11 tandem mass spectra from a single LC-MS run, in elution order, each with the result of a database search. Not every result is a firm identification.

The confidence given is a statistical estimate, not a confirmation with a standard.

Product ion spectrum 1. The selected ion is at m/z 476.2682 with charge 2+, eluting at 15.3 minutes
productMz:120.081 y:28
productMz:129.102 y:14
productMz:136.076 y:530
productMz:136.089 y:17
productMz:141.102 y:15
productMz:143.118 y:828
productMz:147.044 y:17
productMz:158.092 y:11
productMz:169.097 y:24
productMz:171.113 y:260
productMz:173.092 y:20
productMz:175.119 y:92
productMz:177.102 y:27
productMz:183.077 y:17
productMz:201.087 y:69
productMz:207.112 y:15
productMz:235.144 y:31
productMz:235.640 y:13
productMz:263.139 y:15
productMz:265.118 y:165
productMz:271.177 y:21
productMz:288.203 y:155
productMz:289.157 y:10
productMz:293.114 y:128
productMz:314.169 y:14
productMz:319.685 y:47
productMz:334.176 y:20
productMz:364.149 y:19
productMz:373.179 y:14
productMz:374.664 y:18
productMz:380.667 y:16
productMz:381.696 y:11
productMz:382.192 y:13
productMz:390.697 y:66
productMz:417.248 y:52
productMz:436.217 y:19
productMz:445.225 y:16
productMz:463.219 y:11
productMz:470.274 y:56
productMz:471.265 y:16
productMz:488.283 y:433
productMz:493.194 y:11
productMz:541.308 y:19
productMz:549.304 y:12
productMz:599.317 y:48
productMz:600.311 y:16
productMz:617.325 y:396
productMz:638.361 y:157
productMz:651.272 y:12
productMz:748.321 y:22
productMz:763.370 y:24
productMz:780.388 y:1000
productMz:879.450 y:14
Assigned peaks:
175.119: y1 +R
470.274: y4 +PTP
235.640: y4^2
541.308: y5 +A
638.361: y6 +P
319.685: y6^2
201.087: b2 +EA
314.169: b3 +L
158.092: y1-17
183.077: b2-18
173.092: a2
Ranked matches:
#1 EALPAPTPR (0.70)
Looks chimeric with: AVYEAELR, 2+, precursor 475.75. Ions: b2 171.113, y2 288.203, b3 334.176, y3 417.248, b4 463.219, y4 488.283, y5 617.325, y6 780.388

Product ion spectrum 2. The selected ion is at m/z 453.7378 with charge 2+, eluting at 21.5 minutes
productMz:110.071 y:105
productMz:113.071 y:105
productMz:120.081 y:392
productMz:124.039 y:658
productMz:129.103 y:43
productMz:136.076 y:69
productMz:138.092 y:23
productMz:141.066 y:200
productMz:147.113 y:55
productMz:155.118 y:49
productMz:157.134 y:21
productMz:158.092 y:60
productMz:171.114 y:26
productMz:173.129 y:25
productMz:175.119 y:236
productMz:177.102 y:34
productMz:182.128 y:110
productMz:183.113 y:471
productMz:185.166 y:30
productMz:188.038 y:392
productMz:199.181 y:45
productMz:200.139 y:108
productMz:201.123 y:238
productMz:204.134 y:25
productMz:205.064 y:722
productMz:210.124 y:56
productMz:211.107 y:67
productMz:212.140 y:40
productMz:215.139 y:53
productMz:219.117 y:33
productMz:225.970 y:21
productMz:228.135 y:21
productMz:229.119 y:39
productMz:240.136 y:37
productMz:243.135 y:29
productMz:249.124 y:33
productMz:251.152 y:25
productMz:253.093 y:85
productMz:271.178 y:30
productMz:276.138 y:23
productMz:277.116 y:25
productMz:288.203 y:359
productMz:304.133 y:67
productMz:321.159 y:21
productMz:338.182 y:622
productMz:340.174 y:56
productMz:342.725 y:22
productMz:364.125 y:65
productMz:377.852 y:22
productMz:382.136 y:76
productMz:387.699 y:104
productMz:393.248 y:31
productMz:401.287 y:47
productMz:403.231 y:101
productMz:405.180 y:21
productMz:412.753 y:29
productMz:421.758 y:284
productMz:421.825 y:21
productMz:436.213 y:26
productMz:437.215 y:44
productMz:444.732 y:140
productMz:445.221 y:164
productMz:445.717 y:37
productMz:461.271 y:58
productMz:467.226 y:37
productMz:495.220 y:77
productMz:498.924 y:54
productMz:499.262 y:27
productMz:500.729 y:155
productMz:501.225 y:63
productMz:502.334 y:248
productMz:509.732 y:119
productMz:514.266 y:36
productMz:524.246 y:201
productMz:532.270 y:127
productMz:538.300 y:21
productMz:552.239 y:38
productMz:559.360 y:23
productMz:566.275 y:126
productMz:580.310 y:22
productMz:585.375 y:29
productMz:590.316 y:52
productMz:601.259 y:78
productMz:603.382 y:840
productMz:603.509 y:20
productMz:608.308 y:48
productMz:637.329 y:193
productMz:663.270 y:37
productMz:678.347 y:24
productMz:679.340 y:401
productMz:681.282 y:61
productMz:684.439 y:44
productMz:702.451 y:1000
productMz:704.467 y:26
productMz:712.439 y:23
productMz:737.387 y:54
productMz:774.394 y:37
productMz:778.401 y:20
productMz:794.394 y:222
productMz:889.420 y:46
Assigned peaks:
175.119: y1 +R
288.203: y2 +L
403.231: y3 +D
532.270: y4 +E
679.340: y5 +F
340.174: y5^2
778.401: y6 +V
228.135: b2 +QV
158.092: y1-17
271.178: y2-17
514.266: y4-18
210.124: b2-18
211.107: b2-17
601.259: b5-18
200.139: a2
444.732: precursor-18^2
445.221: precursor-17^2
120.081: imm. F
Ranked matches:
#1 QVFEDLR (0.95)
Formula: C40H63N11O13
Bond coverage: 6 of 6
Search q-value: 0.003
Looks chimeric with: GM[+15.9949]VTTLLR, 2+, precursor 453.76. Ions: b2 205.064, b3 304.133, y3 401.287, b4 405.180, y4 502.334, y5 603.382, y6 702.451

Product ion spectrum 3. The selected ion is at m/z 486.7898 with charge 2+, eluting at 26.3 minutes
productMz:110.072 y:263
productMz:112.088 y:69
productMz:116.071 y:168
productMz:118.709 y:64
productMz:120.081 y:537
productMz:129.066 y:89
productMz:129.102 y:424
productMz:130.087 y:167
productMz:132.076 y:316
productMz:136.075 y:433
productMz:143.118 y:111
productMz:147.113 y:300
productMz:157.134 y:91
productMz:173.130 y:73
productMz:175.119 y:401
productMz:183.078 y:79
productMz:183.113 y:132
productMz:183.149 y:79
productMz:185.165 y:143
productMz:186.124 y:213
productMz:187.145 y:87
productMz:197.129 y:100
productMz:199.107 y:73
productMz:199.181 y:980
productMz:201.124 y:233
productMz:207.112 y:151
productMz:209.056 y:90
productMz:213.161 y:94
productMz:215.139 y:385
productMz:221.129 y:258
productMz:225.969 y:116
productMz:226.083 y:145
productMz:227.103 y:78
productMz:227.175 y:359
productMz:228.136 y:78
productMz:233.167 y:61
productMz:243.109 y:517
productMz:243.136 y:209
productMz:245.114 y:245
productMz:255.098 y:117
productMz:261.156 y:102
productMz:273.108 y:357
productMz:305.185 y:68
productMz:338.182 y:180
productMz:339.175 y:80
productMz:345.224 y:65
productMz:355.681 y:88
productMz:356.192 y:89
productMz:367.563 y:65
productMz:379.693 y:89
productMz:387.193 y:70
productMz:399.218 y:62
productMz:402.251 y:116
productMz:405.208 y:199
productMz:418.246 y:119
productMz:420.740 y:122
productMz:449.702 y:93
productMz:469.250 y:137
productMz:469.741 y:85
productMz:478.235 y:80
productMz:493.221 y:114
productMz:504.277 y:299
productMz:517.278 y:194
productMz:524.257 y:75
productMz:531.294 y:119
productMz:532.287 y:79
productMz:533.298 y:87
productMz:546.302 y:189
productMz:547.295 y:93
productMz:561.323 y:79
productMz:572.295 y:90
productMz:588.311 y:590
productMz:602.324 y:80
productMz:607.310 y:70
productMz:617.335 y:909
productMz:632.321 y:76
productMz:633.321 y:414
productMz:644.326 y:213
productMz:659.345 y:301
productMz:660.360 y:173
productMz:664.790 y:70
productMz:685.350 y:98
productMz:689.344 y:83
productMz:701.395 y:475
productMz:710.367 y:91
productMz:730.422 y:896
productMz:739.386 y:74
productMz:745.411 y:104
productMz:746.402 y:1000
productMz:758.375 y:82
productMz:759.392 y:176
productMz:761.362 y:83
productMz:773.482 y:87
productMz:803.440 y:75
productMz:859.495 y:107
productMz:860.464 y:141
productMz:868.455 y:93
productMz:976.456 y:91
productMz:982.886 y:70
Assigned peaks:
147.113: y1 +K
261.156: y3 +GG
405.208: y5 +SG
504.277: y6 +V
633.321: y7 +E
746.402: y8 +I
859.495: y9 +I
227.175: b2 +LI
129.102: y1-18
130.087: y1-17
186.124: y2-18
387.193: y5-18
199.181: a2
Ranked matches:
#1 LIIEVSGGGK (0.98)
Formula: C43H77N11O14
Bond coverage: 7 of 9
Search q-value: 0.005
Looks chimeric with: NQIAQSGVR, 2+, precursor 486.77. Ions: y1 175.119, b2 243.109, b3 356.192, y5 546.302, y6 617.335, y7 730.422

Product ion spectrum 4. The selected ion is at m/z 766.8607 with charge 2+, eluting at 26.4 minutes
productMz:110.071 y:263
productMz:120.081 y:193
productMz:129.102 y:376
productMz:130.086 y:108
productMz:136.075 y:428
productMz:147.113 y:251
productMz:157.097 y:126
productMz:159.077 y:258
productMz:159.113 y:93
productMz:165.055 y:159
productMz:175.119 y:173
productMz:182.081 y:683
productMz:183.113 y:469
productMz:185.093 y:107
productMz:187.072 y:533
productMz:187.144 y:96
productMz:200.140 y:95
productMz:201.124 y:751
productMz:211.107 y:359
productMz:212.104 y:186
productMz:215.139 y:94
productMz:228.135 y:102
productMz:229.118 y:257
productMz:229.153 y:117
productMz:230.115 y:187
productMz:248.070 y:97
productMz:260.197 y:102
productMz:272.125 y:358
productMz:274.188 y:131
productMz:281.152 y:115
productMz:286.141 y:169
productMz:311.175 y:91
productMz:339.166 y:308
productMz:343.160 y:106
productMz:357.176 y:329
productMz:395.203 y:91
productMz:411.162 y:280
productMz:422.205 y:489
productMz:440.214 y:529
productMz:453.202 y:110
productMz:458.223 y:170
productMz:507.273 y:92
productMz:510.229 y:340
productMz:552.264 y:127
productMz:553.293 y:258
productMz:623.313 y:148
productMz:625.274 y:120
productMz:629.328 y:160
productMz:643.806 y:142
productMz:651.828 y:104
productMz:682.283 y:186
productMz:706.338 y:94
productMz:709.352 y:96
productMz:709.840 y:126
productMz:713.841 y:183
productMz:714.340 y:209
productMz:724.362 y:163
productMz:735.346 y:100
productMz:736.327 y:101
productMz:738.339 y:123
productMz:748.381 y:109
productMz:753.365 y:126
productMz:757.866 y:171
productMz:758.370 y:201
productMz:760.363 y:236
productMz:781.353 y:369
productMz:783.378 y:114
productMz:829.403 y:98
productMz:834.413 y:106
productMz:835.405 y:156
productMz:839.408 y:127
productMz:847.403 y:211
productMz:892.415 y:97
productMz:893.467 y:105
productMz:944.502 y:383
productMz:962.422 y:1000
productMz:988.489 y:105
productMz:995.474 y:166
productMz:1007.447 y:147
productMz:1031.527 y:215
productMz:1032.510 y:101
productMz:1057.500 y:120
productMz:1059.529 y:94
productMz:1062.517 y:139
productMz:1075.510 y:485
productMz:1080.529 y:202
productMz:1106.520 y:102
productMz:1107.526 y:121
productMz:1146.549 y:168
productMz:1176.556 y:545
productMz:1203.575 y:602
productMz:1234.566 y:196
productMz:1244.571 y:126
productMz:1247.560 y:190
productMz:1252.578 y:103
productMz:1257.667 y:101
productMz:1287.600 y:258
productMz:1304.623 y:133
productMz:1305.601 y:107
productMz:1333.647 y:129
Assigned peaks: no ion series assigned
Ranked matches: unknown

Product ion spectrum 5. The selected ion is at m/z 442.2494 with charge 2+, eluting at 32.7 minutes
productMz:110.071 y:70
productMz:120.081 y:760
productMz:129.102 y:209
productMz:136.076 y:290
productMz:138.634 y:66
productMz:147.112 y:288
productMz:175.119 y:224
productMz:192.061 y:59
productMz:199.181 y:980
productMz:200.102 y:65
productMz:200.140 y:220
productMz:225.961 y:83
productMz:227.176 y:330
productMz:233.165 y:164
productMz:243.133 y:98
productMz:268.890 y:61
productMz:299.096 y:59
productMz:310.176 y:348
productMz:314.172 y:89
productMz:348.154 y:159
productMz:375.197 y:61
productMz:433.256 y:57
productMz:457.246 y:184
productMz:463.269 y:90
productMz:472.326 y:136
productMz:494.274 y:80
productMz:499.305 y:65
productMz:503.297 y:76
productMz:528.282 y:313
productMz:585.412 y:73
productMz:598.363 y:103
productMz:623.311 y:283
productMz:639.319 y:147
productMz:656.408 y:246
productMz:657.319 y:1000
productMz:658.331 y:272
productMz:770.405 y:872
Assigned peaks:
147.112: y1 +K
310.176: y2 +Y
457.246: y3 +F
528.282: y4 +A
657.319: y5 +E
770.405: y6 +L
227.176: b2 +IL
129.102: y1-18
639.319: y5-18
199.181: a2
243.133: int(LE)
314.172: int(LEA)
348.154: int(EAF)
120.081: imm. F
136.076: imm. Y
Ranked matches:
#1 ILEAFYK (0.98)
Formula: C44H66N8O11
Bond coverage: 6 of 6
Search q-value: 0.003

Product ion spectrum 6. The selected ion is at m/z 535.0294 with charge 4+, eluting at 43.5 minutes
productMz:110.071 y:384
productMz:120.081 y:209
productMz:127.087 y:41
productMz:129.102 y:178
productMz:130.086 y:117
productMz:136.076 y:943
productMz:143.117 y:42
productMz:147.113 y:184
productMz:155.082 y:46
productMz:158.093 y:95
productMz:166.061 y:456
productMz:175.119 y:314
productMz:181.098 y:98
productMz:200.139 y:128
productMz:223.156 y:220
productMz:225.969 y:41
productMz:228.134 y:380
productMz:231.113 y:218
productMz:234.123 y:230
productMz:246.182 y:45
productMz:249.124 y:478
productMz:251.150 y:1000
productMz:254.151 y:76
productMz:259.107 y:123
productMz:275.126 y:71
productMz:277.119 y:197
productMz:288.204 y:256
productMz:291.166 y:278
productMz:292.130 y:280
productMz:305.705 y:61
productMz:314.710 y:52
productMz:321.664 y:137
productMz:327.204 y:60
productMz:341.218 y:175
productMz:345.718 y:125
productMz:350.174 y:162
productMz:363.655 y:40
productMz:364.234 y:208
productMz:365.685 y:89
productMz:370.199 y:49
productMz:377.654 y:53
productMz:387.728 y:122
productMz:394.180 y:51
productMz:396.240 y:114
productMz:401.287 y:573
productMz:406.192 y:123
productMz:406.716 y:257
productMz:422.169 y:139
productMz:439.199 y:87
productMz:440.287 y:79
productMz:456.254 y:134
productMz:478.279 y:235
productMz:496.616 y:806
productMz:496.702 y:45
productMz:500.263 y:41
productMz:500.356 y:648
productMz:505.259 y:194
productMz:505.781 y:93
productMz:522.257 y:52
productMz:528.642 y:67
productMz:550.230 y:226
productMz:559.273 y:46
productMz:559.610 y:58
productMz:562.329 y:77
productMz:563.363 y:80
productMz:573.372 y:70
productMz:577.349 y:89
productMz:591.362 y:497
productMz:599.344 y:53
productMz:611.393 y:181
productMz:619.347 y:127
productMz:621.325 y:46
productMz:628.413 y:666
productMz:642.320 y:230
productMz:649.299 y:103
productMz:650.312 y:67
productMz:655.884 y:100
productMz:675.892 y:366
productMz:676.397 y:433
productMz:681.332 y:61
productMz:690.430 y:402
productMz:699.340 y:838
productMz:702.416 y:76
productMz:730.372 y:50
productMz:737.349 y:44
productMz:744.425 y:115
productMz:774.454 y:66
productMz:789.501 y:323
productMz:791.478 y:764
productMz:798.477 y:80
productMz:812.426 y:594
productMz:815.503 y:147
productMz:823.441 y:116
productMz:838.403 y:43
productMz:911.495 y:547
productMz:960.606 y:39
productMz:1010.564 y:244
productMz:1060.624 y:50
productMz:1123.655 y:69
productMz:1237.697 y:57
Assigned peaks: no ion series assigned
Ranked matches: unknown

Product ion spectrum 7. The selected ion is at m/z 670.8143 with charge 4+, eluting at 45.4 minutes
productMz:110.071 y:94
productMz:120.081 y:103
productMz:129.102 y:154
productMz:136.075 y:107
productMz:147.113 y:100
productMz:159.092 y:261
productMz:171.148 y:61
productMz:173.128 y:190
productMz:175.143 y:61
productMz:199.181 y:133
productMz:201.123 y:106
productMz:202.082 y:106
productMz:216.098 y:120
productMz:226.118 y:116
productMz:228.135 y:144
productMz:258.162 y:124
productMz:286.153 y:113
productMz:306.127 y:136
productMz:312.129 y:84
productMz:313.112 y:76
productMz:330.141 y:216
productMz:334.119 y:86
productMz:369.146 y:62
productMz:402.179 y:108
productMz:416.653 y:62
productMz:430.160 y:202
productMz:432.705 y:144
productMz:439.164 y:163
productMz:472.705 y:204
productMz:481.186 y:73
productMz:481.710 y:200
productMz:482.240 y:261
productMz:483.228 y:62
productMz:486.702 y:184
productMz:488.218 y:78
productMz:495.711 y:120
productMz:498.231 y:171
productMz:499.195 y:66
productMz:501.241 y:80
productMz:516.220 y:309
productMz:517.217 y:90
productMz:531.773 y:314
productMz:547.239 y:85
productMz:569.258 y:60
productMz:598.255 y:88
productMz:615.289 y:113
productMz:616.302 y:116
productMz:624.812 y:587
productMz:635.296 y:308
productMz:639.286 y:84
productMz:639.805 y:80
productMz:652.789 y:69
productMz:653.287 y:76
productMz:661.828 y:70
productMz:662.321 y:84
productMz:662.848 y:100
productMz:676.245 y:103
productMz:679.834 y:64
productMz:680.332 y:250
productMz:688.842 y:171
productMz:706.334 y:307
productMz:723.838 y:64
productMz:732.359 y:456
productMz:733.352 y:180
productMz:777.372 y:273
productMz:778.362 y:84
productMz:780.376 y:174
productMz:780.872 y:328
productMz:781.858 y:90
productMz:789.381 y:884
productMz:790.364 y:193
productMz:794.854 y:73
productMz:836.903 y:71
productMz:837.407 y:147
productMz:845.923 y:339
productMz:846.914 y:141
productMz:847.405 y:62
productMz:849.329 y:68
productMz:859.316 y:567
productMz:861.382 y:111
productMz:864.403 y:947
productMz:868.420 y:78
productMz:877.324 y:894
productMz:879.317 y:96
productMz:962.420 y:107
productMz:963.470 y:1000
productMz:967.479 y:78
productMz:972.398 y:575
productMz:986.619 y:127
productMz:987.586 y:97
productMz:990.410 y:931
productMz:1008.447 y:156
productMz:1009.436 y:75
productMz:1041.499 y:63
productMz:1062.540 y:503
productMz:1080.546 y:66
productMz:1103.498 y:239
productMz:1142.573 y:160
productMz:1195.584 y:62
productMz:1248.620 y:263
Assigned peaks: no ion series assigned
Ranked matches: no confident match

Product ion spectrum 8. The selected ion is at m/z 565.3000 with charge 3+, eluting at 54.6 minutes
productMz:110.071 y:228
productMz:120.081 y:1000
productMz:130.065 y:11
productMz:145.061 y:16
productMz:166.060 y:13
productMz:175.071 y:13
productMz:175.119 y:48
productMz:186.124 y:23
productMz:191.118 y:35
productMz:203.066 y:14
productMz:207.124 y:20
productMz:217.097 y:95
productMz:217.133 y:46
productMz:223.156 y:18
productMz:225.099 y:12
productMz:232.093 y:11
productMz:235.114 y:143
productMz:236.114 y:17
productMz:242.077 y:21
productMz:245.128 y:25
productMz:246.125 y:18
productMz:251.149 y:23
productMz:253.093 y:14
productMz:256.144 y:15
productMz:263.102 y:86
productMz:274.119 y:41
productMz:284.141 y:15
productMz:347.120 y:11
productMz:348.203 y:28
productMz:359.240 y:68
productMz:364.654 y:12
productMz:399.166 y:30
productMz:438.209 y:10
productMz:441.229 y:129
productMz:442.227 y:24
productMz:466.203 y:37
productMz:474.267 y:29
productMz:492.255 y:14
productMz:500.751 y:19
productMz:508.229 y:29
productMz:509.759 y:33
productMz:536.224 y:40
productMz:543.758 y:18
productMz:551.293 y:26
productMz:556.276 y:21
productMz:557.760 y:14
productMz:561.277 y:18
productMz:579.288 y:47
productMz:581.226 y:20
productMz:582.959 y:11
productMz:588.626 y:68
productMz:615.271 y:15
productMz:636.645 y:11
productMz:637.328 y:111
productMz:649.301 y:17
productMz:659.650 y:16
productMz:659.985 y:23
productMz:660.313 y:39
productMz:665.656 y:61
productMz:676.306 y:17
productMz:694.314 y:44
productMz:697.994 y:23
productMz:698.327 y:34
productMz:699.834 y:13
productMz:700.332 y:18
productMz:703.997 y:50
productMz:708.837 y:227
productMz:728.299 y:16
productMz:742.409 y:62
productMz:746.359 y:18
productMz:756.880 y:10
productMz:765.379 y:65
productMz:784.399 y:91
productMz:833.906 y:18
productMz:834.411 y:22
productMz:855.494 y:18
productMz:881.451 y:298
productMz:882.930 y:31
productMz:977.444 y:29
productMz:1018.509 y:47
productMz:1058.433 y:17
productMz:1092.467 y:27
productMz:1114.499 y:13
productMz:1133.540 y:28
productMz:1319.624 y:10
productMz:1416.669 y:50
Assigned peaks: no ion series assigned
Ranked matches: unknown
Several fragments fit a peptide of similar m/z: FDSGSPHLPWDHPFYDIAR, 4+, precursor 565.02. Ions: y1 175.119, b2 263.102, y3 359.240, y4 474.267, y5 637.328, b7 728.299, y6 784.399, y7 881.451, y8 1018.509, y9 1133.540, y10 1319.624, y11 1416.669

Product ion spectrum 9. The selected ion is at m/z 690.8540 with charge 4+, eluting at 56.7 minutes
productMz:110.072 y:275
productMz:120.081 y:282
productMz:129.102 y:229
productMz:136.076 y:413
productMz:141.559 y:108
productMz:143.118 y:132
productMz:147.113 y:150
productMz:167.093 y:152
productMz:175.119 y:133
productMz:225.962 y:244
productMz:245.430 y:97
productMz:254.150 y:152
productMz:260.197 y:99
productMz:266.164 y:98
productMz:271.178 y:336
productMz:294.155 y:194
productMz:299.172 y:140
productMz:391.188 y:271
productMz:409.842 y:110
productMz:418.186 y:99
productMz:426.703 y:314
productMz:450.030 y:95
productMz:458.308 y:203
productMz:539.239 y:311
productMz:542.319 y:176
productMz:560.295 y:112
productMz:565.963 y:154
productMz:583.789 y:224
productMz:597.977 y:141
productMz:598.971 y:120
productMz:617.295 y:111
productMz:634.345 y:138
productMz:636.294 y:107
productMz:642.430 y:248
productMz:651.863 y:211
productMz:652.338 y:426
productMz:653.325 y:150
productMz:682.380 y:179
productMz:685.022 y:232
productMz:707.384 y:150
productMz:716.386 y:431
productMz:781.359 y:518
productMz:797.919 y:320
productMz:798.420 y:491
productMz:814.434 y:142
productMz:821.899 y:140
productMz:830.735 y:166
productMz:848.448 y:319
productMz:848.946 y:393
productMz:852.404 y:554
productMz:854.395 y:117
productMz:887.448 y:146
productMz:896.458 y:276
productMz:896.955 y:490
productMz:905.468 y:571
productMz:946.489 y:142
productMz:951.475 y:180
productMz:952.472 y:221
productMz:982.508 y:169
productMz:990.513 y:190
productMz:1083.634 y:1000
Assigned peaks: no ion series assigned
Ranked matches: none found

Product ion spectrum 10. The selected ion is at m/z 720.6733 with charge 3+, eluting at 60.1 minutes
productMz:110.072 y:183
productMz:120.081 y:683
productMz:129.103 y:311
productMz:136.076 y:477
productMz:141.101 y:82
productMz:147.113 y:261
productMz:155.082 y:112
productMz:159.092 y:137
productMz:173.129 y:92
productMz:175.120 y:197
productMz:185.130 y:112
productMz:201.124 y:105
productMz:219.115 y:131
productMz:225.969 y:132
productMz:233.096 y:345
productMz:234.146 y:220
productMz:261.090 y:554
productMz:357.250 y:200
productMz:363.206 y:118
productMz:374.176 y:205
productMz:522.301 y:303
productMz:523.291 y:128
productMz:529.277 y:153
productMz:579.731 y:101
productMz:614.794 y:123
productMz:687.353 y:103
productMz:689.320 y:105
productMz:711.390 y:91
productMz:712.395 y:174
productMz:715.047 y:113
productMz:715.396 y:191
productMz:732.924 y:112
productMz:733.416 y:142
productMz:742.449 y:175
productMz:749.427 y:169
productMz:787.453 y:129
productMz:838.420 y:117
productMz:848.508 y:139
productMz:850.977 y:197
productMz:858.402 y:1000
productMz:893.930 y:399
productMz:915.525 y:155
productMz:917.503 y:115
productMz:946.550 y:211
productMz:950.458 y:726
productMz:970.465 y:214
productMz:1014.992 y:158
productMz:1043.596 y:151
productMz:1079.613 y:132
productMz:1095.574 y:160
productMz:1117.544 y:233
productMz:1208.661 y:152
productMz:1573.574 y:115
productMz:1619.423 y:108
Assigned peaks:
175.120: y1 +R
529.277: y5
858.402: y14^2
893.930: y15^2 +A
950.458: y16^2 +L
1014.992: y17^2 +E
261.090: b2 +ME
374.176: b3 +L
233.096: a2
120.081: imm. F
159.092: imm. W
Ranked matches:
#1 MELAPLRPWDDFC[+57.0215]PGAER (0.90)
Formula: C95H142N26O28S2
Bond coverage: 6 of 17
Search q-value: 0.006
Organism: Scophthalmus maximus

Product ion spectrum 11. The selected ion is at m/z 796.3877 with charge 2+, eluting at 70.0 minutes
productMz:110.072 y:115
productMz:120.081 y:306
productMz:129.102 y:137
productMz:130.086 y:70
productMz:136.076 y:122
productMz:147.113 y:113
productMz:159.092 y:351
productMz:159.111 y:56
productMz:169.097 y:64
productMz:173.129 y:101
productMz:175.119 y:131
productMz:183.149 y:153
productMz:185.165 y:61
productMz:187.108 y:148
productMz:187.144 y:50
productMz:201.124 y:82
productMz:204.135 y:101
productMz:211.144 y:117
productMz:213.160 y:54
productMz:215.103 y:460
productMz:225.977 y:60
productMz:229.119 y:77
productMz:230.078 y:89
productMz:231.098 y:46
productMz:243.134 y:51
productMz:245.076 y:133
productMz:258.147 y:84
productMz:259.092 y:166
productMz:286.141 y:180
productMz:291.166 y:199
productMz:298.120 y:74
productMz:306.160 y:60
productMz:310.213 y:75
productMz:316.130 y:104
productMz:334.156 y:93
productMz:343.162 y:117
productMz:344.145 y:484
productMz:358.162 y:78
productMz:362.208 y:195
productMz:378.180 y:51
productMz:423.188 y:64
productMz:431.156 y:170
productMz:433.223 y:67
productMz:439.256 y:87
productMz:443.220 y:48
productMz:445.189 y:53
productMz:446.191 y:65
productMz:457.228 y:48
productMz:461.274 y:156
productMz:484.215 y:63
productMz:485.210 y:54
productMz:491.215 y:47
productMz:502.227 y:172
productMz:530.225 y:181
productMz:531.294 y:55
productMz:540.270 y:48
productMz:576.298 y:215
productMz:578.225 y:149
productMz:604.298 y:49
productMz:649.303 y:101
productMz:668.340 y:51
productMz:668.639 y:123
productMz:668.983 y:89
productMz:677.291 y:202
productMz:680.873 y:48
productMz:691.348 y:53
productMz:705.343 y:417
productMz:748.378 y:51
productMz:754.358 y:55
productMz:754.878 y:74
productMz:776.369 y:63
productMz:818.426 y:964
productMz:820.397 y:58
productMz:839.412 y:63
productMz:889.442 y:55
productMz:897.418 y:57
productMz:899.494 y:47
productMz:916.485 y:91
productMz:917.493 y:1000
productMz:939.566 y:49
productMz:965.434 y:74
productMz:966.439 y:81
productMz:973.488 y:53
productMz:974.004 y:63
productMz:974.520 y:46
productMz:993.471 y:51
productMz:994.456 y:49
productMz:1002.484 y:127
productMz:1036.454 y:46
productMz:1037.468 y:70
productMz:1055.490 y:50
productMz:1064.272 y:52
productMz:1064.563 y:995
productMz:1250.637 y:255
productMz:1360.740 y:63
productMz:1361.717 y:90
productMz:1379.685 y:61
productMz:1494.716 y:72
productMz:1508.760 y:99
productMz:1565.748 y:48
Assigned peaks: no ion series assigned
Ranked matches: none found

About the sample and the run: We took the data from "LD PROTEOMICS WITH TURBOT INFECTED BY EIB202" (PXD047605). Biological source: Scophthalmus maximus. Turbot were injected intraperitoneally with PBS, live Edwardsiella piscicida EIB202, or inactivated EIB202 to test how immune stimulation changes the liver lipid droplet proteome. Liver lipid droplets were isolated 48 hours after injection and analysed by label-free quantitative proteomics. Sample details: material: liver lipid droplets; time: 48 hours post-injection; treatment: PBS injection (control). The sample was digested using trypsin. The measurements used Q Exactive HF as the mass spectrometer and HCD for fragmentation.